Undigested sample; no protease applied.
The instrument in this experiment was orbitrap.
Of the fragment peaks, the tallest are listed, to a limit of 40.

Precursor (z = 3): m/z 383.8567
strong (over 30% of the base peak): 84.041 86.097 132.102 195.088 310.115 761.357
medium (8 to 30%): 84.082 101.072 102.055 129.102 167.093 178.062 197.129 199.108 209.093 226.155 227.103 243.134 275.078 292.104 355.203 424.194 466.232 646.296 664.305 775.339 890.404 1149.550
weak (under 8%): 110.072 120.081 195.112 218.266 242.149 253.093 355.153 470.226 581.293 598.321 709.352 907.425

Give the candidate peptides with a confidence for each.
GHDPKEPEQL (confidence 0.99)

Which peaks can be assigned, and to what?
84.082 → K-NH3 immonium
86.097 → L/I immonium
101.072 → Q immonium
102.055 → E immonium
110.072 → H immonium
132.102 → y1
167.093 → a2
195.088 → b2
199.108 → internal-EP-CO
209.093 → internal-EP-H2O
226.155 → internal-PK
227.103 → internal-EP
242.149 → y2-H2O
243.134 → y2-NH3
253.093 → internal-HD
292.104 → b3-H2O
310.115 → b3
470.226 → internal-DPKE
581.293 → internal-PKEPE
646.296 → b6-H2O
664.305 → b6
709.352 → internal-PKEPEQ
761.357 → b7
890.404 → b8
1149.550 → precursor